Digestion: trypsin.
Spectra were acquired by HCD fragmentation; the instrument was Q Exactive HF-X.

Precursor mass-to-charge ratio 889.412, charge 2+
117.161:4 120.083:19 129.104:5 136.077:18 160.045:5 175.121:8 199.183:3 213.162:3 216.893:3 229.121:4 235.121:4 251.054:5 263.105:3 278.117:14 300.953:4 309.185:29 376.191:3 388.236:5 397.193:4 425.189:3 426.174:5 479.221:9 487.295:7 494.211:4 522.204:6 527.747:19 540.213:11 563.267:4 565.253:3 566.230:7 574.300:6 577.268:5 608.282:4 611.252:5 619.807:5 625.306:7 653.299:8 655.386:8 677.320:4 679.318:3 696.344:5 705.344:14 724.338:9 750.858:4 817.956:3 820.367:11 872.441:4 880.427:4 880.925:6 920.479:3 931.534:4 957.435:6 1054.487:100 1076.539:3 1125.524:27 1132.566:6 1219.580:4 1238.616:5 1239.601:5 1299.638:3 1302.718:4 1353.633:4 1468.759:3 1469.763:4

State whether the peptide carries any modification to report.
Negative.

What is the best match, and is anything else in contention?
GGYFDLAPHDMGENVR
Confidence: 99%

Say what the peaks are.
1054.487 y9 | 1125.524 y10 | 527.747 y9 2+ | 120.083 F immonium | 136.077 Y immonium | 278.117 b3 | 705.344 y6 | 820.367 y7 | 540.213 b5 | 479.221 y8 2+ | 724.338 b7 | 653.299 b6 | 175.121 y1 | 625.306 a6 | 957.435 y8 | 574.300 y5 | 522.204 b5-H2O | 619.807 y11 2+ | 696.344 a7 | 1238.616 y11 | 426.174 int(YFD) | 388.236 y3 | 229.121 int(DL) | 1353.633 y12 | 235.121 int(PH) | 563.267 y10 2+ | 750.858 y13 2+ | 397.193 a4 | 677.320 y12 2+ | 376.191 int(FDL) | 263.105 int(FD) | 425.189 b4

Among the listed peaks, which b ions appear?
b3, b4, b5, b6 and b7.

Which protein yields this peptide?
Glutamine synthetase (glnA, A0AB35FXQ4, Leuconostoc gelidum), residues 158 to 173 (shared; other genes: 1).

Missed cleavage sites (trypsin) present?
There are none.